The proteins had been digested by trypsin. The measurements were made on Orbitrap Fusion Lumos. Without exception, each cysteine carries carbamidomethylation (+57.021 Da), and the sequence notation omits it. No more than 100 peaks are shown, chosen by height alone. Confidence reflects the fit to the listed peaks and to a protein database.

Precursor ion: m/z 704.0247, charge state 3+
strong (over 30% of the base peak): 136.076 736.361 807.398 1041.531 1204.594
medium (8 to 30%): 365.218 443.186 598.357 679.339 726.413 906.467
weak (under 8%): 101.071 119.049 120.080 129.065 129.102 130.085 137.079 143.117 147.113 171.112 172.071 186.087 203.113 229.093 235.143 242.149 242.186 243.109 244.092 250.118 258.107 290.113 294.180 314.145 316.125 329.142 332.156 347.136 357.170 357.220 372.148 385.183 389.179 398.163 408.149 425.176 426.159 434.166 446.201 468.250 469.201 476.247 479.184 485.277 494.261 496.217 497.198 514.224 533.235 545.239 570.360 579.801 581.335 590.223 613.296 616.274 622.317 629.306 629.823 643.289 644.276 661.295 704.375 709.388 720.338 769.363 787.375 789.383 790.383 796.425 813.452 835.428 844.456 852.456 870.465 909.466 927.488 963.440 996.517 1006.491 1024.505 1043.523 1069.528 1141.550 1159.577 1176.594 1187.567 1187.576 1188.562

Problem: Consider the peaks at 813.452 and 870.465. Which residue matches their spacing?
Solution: The gap amounts to 57.013; the matching residue is glycine (G) at residue mass 57.021.

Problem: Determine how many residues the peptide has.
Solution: It contains 20 residues.

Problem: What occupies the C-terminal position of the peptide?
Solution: Lysine, symbol K.

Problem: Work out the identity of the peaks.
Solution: 101.071 Q immonium; 120.080 F immonium; 129.065 AG internal; 129.102 y1-H2O; 130.085 y1-NH3; 136.076 Y immonium; 137.079 Y immonium 13C; 143.117 VA-CO internal; 147.113 y1; 171.112 VA internal; 172.071 GN internal; 186.087 GQ internal; 229.093 GGN internal; 242.149 QI internal; 242.186 b2; 243.109 GGQ internal; 244.092 DQ internal; 258.107 QE internal; 294.180 y2; 314.145 AGGQ internal; 316.125 SGGN internal; 329.142 QEA internal; 365.218 y3; 372.148 GGQE internal; 476.247 y4-H2O; 494.261 y4; 570.360 a5; 598.357 b5; 622.317 y5; 679.339 y6; 709.388 b6-NH3; 726.413 b6; 736.361 y7; 789.383 y8-H2O; 790.383 y8-H2O 13C; 796.425 b7-NH3; 807.398 y8; 813.452 b7; 852.456 b8-H2O; 870.465 b8; 906.467 y9; 927.488 b9; 1024.505 b10-NH3; 1041.531 b10; 1069.528 y10; 1176.594 a11; 1187.567 b11-NH3; 1188.562 b11-NH3 13C; 1204.594 b11

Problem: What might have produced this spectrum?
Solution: KLDQIQSGGNYVAGGQEAFK
Confidence: almost certain
Runners-up: n/a

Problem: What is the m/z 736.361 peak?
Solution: What appears at m/z 736.361 is y7, namely the last 7 residues (GGQEAFK), charge 1+.

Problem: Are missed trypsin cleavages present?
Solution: It contains 1, located after K1.